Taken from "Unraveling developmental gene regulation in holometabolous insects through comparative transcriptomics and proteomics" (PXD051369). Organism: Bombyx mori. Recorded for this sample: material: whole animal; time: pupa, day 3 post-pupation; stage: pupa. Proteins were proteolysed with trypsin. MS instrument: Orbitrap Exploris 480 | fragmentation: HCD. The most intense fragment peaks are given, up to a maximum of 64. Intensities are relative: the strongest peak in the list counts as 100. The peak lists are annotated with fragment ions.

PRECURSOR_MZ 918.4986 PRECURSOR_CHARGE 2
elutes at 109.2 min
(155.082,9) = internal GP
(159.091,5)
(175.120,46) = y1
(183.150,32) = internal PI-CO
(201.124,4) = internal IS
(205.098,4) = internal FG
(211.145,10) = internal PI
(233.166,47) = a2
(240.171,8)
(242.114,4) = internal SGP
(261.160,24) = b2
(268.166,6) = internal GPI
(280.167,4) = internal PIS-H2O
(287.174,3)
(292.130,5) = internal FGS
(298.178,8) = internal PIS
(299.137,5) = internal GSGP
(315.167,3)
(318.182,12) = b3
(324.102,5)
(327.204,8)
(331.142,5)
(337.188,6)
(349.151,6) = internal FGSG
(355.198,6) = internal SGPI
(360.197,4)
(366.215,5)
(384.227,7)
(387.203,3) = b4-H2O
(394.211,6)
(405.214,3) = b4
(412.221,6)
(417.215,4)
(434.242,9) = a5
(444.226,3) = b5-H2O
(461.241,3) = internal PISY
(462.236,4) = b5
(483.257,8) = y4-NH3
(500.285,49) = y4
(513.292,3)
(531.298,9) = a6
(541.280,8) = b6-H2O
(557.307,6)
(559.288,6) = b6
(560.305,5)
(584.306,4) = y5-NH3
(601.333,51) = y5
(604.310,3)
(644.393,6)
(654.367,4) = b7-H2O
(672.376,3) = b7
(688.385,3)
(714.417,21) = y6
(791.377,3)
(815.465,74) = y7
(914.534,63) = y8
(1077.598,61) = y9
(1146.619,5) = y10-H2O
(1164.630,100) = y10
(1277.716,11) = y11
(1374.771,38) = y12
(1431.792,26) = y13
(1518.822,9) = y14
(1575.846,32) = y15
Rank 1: IFGSGPISYVTITPLDR (99%)
Chemical formula: C85H134N20O25; Precursor error: -0.1 ppm; Intensity explained: 89%; Cleavages seen: 13 of 16; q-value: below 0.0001; Measured neutral mass: 1834.983 Da; Order not fixed by the main ion series: I1-F2, P14-D16